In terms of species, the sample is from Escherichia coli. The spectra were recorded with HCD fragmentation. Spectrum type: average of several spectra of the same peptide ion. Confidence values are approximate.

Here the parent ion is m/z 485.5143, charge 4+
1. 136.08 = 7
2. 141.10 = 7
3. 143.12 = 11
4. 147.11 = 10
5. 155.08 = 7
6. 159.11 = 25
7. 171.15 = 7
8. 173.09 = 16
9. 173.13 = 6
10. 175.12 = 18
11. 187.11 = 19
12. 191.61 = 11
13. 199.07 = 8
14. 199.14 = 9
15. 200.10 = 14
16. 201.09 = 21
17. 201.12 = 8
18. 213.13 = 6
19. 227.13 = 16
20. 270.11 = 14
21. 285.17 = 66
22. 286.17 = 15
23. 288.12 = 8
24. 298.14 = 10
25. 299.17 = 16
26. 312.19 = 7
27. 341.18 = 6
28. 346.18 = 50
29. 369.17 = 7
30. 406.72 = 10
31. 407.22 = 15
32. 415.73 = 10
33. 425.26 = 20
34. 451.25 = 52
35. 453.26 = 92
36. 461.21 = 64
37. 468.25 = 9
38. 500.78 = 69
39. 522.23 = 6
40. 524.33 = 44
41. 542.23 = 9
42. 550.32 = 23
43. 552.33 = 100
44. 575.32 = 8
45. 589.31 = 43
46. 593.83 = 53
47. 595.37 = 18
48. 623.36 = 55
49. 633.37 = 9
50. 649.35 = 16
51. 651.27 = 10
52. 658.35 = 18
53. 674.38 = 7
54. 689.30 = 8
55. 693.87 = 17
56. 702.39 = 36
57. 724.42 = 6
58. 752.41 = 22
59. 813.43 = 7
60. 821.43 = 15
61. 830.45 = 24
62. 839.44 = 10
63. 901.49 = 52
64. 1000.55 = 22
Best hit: R(+0.98)QPAVAESVVAQIKDGNR 0.90
Modifications: citrullination on R1; Chemical formula: C81H139N27O28; Calculated monoisotopic mass: 1938.0283 Da; Share of listed intensity explained: 55%; Bond coverage: 12 of 17; Order taken from the database: R1-V5, G16-N17
What each peak is: y1 (175.12); y3 (346.18); y4 (461.21); y5 (589.31); y6 (702.39); y7 (830.45); y7^2 (415.73); y8 (901.49); y8^2 (451.25); y9 (1000.55); y9^2 (500.78); y10^2 (550.32); y11^2 (593.83); y12^2 (658.35); y13^2 (693.87); y7-17 (813.43); y7-18^2 (406.72); y7-17^2 (407.22); y12-18^2 (649.35); internal-SV-28 (159.11); internal-VV-28 (171.15); internal-AE-28 (173.09); internal-SV (187.11); internal-VV (199.14); internal-AQ (200.10); internal-AE (201.09); internal-AES-18 (270.11); internal-SVV (286.17); internal-AES (288.12); internal-VAQ (299.17); internal-PAVAE (468.25)